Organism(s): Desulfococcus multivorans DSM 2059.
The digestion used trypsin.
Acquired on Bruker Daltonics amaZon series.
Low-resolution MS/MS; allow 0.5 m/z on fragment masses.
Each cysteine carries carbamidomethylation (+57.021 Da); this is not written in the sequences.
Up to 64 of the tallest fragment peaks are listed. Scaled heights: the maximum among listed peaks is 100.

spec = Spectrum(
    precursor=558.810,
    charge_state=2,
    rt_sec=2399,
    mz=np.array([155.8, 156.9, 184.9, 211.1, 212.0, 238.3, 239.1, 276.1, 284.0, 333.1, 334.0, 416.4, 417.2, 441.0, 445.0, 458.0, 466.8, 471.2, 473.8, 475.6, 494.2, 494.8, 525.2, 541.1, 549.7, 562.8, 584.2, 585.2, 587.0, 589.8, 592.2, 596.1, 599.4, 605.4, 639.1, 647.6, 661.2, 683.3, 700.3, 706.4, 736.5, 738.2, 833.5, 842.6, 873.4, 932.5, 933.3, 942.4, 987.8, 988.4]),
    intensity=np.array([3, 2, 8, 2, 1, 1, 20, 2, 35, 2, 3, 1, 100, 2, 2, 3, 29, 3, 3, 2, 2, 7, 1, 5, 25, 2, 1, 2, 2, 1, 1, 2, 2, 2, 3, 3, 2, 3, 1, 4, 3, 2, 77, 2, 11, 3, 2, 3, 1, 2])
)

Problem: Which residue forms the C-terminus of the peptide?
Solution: R, that is, arginine.

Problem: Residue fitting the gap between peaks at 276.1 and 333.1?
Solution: A residue mass of 57.0, that of glycine (G), matches the observed gap of 57.0.

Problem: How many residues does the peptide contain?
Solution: Residues: 12.

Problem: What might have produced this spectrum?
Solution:
1. AIVPSGASTGTR, 99%

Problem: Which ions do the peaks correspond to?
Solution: 276.1 y2 +TR, 333.1 y3 +G, 736.5 y8, 833.5 y9 +P, 417.2 y9^2, 932.5 y10 +V, 466.8 y10^2, 284.0 b3 +AIV, 683.3 b8, 942.4 b11 +TGT, 549.7 precursor-H2O^2, 933.3 y10 M+1